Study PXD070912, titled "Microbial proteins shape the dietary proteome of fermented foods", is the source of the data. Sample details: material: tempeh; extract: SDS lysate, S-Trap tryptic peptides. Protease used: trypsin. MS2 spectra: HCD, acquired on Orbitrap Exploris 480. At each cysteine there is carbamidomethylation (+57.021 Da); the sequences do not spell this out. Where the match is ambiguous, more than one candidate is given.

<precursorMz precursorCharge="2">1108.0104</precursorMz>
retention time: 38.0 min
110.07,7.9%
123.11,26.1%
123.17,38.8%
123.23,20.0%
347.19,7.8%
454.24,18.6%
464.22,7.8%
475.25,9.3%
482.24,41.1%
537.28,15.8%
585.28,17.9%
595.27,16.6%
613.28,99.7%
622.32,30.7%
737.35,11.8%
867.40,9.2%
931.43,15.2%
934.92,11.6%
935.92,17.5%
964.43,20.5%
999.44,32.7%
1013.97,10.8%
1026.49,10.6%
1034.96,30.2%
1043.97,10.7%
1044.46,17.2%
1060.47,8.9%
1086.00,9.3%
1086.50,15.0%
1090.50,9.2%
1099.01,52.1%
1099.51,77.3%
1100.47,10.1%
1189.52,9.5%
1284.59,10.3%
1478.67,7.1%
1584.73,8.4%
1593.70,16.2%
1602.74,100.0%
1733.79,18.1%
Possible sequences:
1) TSVGHMPSTKEEGHDFQEAK, firm, 99%
Monoisotopic mass: 2214.0011 Da
Share of listed intensity explained: 74%
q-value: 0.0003
Precursor neutral mass: 2214.006 Da
Peaks accounted for: 110.07 Imm-H, 347.19 y3+, 454.24 a5+, 464.22 b5-H2O+, 475.25 y4+, 482.24 b5+, 585.28 a6+, 595.27 y10++, 613.28 b6+, 622.32 y5+, 737.35 y6+, 867.40 y15++, 931.43 y8+, 934.92 b17++, 935.92 y16++, 964.43 y17++, 999.44 b18++, 1013.97 y18++, 1034.96 b19++, 1060.47 y9+, 1099.51 p-NH3++, 1189.52 y10+, 1284.59 b12+, 1478.67 b14+, 1584.73 y14-H2O+, 1593.70 b15+, 1602.74 y14+, 1733.79 y15+